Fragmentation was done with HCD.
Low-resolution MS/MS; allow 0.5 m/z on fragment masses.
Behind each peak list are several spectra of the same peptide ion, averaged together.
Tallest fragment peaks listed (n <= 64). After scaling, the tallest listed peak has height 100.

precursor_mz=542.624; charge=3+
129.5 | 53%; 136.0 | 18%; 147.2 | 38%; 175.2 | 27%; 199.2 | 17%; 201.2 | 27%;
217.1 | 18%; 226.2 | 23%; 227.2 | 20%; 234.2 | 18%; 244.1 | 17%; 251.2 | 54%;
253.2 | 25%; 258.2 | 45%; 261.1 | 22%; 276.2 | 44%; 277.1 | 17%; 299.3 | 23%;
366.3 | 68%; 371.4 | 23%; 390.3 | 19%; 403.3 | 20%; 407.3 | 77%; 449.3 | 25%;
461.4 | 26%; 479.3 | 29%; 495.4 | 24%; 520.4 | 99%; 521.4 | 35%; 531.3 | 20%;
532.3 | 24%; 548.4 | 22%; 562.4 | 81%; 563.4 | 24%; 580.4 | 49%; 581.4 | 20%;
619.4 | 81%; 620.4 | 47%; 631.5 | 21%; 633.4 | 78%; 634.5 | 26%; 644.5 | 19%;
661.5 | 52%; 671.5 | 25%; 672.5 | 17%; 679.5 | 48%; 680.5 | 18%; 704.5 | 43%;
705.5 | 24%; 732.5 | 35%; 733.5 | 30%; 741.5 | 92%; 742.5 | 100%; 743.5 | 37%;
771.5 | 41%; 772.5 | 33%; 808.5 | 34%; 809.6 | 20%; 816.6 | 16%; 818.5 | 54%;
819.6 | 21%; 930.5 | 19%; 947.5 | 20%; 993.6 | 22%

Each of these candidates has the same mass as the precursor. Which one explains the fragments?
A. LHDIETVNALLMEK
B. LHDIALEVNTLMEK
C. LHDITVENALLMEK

C

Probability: 0.99
Identified fragments:
- y1, 147.2
- y2, 276.2
- y3, 407.3
- y4, 520.4
- y5, 633.4
- y6, 704.5
- y7, 818.5
- y8, 947.5
- b2, 251.2
- b3, 366.3
- b4, 479.3
- b5, 580.4
- b6, 679.5
- b7, 808.5
- b9, 993.6
- y3-17, 390.3
- y8-17, 930.5
- b4-18, 461.4
- b5-18, 562.4
- b6-18, 661.5
- y4 isotope, 521.4
- b5-18 isotope, 563.4
- b5 isotope, 581.4
- y5 isotope, 634.5
- b6 isotope, 680.5
- y6 isotope, 705.5
- b7 isotope, 809.6
- y7 isotope, 819.6